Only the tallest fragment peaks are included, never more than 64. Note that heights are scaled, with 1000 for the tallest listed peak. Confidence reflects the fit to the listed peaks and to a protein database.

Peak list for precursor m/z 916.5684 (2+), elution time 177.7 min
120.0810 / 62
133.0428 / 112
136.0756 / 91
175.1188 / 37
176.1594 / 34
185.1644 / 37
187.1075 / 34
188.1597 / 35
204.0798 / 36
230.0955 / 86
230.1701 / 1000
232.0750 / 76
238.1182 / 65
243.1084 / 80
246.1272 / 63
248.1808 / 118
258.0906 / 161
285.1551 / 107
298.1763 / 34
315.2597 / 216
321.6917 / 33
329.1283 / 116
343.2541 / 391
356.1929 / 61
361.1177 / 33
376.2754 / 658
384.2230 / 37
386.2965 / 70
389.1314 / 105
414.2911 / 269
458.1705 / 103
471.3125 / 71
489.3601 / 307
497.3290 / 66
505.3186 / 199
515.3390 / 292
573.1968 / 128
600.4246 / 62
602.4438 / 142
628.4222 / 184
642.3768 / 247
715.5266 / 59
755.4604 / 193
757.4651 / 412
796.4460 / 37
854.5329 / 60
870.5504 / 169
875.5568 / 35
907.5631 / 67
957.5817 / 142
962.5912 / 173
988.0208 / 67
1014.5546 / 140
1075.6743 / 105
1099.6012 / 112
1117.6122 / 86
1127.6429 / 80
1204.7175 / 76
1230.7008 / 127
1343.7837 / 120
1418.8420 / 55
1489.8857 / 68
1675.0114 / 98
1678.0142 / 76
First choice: (+229.16)-LATLELSC(+57.02)LLLK(+229.16)
How sure: secure, 99%
PTMs: a TMT 6/10/11-plex tag on the N-terminus, carbamidomethylation on C8 and a TMT 6/10/11-plex tag on K12 | Precursor mass error: -2.0 ppm | Share of listed intensity explained: 65% | Bonds covered: 11 of 11 | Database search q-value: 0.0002 | From protein: Protein CLEC16A (CLEC16A, Q2KHT3) | Protein positions: 559-570 | Organism: Homo sapiens | Residues the ladder does not order: none
Marked peaks: 133.0428 is imm. C(cam), 230.1701 is cleaved tag, 315.2597 is a1+, 343.2541 is b1+, 376.2754 is y1+, 386.2965 is a2+, 414.2911 is b2+, 489.3601 is y2+, 497.3290 is b3-H2O+, 515.3390 is b3+, 600.4246 is a4+, 602.4438 is y3+, 628.4222 is b4+, 715.5266 is y4+, 757.4651 is b5+, 870.5504 is b6+, 875.5568 is y5+, 907.5631 is p-H2O++, 957.5817 is b7+, 962.5912 is y6+, 1075.6743 is y7+, 1099.6012 is b8-H2O+, 1117.6122 is b8+, 1204.7175 is y8+, 1230.7008 is b9+, 1343.7837 is b10+, 1418.8420 is y10+, 1489.8857 is y11+

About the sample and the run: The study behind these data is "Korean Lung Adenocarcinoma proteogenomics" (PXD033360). Organism: Homo sapiens. Digestion was done with trypsin. The peptide ions were fragmented by HCD; the mass spectrometer was Q Exactive.